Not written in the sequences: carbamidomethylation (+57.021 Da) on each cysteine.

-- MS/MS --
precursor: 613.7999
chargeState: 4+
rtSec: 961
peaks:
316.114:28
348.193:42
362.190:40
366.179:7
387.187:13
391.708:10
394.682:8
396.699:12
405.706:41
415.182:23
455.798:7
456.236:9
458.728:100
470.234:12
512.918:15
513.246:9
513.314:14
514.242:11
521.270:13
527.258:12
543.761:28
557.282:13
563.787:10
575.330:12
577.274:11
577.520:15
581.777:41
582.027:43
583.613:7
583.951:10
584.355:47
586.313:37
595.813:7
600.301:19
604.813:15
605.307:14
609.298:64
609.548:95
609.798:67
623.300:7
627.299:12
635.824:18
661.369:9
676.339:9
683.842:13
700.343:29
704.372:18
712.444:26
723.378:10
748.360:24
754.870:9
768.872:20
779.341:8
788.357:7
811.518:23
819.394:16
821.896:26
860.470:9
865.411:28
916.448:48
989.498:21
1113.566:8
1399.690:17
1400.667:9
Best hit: RICVGHSFELAEHPDESANRK
How sure: confident
Other possibilities: none
Modified residues: only the fixed ones; Molecular formula: C103H162N34O34S; Precursor mass error: -0.3 ppm; Share of listed intensity explained: 61%; Cleavages seen: 12 of 20; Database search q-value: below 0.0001; From protein: Rhs element Vgr family protein (MXAN_4800, Q1D312); Protein positions: 302-322; Order not shown by the fragments: R1-G5, S17-K21
Fragment annotation: 575.33 -> y5, 704.37 -> y6, 819.39 -> y7, 916.45 -> y8, 458.73 -> y8(2+), 527.26 -> y9(2+), 627.30 -> y11(2+), 683.84 -> y12(2+), 748.36 -> y13(2+), 821.90 -> y14(2+), 865.41 -> y15(2+), 577.27 -> y15(3+), 586.31 -> b5, 723.38 -> b6, 362.19 -> b6(2+), 405.71 -> b7(2+), 543.76 -> b9(2+), 600.30 -> b10(2+), 635.82 -> b11(2+), 1399.69 -> b12, 700.34 -> b12(2+), 768.87 -> b13(2+), 512.92 -> b13(3+), 583.61 -> b15(3+), 396.70 -> b7-18(2+), 470.23 -> b8-18(2+), 609.30 -> prec-18(4+), 609.55 -> prec-17(4+), 583.95 -> b15(3+)+i, 609.80 -> prec-17(4+)+i

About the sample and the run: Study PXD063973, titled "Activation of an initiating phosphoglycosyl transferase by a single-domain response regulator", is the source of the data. Derived from Myxococcus xanthus DK 1622. Sample conditions: strain: DK1622 background; material: cells. Protease used: trypsin. Instrument: Orbitrap Exploris 480 (fragmentation by HCD).